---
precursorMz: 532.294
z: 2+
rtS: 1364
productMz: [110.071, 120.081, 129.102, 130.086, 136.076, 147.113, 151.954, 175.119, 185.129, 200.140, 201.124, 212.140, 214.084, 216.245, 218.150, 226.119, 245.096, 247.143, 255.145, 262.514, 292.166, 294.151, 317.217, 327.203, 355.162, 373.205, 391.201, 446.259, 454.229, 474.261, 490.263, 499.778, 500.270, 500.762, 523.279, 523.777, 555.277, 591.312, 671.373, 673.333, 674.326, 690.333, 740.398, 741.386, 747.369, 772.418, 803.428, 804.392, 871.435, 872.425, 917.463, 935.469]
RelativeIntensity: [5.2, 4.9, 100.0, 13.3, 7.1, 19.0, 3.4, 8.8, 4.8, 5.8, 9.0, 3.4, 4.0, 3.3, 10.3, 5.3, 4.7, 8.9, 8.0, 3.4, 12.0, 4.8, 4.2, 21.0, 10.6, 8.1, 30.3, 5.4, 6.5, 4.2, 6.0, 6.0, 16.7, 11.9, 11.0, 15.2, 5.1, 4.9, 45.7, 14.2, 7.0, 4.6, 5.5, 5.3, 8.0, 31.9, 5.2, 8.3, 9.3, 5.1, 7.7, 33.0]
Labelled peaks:
147.11	y1 +K
218.15	y2 +A
317.22	y3 +V
446.26	y4 +E
671.37	y6 +PQ
772.42	y7 +T
935.47	y8 +Y
292.17	b2 +KY
490.26	b4 +TP
747.37	b6 +QE
917.46	b8 +VA
129.10	y1-H2O
130.09	y1-NH3
200.14	y2-H2O
201.12	y2-NH3
523.28	precursor-H2O++
523.78	precursor-NH3++
355.16	int PQE
454.23	int PQEV
136.08	Imm-Y
Potential peptides:
#1 KYTPQEVAK | 99%
Modifications: none
Elemental formula: C48H78N12O15
Explained intensity: 60%
Residues whose order the peaks leave open: none

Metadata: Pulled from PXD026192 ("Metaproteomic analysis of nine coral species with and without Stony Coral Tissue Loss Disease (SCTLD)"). Digestion: trypsin. Instrument of acquisition: Orbitrap Fusion Lumos.